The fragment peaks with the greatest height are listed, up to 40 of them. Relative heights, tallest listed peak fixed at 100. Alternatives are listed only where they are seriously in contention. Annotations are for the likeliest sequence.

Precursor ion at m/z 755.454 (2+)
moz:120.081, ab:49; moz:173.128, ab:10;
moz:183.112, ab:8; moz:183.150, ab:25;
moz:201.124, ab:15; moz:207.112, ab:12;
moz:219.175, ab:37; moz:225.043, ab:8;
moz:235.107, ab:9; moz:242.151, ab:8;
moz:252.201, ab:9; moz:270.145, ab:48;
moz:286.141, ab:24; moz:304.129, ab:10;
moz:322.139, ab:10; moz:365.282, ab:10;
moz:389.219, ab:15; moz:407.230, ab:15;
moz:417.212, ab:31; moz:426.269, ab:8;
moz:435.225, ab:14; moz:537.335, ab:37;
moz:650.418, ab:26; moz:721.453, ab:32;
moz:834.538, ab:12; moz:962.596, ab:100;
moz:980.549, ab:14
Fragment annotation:
| m/z | ion |
|---|---|
| 962.60 | y10+ |
| 120.08 | Imm-F |
| 270.15 | b3-H2O+ |
| 537.34 | y5+ |
| 721.45 | y7+ |
| 417.21 | b4-H2O+ |
| 650.42 | y6+ |
| 286.14 | int IGD |
| 201.12 | b2+ |
| 389.22 | int FIGA |
| 407.23 | a4+ |
| 435.23 | b4+ |
| 834.54 | y8+ |
| 207.11 | int SF-CO |
| 365.28 | y3+ |
| 173.13 | a2+ |
| 304.13 | int SSF-H2O |
| 322.14 | int SSF |
| 252.20 | y2+ |
| 235.11 | int SF |
| 183.11 | b2-H2O+ |
| 242.15 | int IGA |
Best hit: LSSFIGAIAIGDLVK[+6.0201] (99%)
Formula: C64[13C]6H118N16O20
Calculated mass: 1508.8910 Da
Explained intensity: 84%
Backbone bonds with an ion: 9 of 14
Measured neutral mass: 1508.893 Da
Order not fixed by the main ion series: L1-S2, S3-F4, G6-A7, G11-D12, V14-K15

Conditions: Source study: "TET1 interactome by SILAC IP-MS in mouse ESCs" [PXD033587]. Species: Mus musculus. Sample details: material: embryonic stem cells; silac mix: Tet1 FLAG IP (light) vs empty vector IP (heavy). Peptides were produced with trypsin as the protease. Note that the data were acquired on LTQ Orbitrap Velos with HCD fragmentation.